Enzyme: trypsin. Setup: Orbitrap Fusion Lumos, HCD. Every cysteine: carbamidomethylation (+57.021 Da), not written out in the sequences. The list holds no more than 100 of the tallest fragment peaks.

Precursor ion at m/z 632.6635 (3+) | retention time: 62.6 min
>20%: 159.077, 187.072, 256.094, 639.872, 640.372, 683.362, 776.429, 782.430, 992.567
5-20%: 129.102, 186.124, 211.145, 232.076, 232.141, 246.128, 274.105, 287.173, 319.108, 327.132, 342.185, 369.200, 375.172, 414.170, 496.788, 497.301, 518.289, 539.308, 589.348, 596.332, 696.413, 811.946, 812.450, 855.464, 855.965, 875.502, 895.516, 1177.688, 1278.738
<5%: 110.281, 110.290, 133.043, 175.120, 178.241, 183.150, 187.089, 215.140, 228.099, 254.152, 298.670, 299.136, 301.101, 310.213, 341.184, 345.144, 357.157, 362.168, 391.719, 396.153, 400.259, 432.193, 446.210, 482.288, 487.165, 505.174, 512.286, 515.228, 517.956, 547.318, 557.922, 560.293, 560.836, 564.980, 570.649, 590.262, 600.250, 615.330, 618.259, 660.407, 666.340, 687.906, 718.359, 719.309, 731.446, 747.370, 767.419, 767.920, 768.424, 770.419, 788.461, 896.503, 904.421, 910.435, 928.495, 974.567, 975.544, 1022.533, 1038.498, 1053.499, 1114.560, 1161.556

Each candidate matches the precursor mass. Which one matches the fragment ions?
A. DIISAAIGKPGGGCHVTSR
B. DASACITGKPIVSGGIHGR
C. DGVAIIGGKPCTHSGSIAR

B. Compare the matched b and y ions: 2 for A, 31 for B and 2 for C.

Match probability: 99%
Peak annotations:
133.043: immonium C(cam)
159.077: a(2)
175.120: y(1)
183.150: int PI-CO
186.124: int GK
187.072: b(2)
211.145: int PI
215.140: int IT
232.076: int AC
232.141: y(2)
256.094: b(3)-H2O
274.105: b(3)
287.173: int TGK
298.670: y(6)(2+)
301.101: int SAC-H2O
310.213: int PIV
319.108: int SAC
327.132: b(4)-H2O
342.185: y(7)(2+)
345.144: b(4)
369.200: y(3)
375.172: int CIT
391.719: y(8)(2+)
400.259: int ITGK
432.193: int SACI
446.210: int ACIT
482.288: y(4)
487.165: b(5)-H2O
496.788: y(10)(2+)
505.174: b(5)
539.308: y(5)
560.836: y(11)(2+)
570.649: y(17)(3+)
589.348: y(12)(2+)
590.262: a(6)
596.332: y(6)
600.250: b(6)-H2O
618.259: b(6)
639.872: y(13)(2+)
640.372: y(13)(2+)+i
666.340: y(7)-NH3
683.362: y(7)
687.906: y(14)-NH3(2+)
696.413: y(14)(2+)
719.309: b(7)
767.419: y(15)-H2O(2+)
767.920: y(15)-NH3(2+)
768.424: y(15)-NH3(2+)+i
776.429: y(15)(2+)
782.430: y(8)
811.946: y(16)(2+)
812.450: y(16)(2+)+i
855.464: y(17)(2+)
855.965: y(17)(2+)+i
895.516: y(9)
904.421: b(9)
974.567: y(10)-H2O
975.544: y(10)-NH3
992.567: y(10)
1114.560: b(11)
1177.688: y(12)
1278.738: y(13)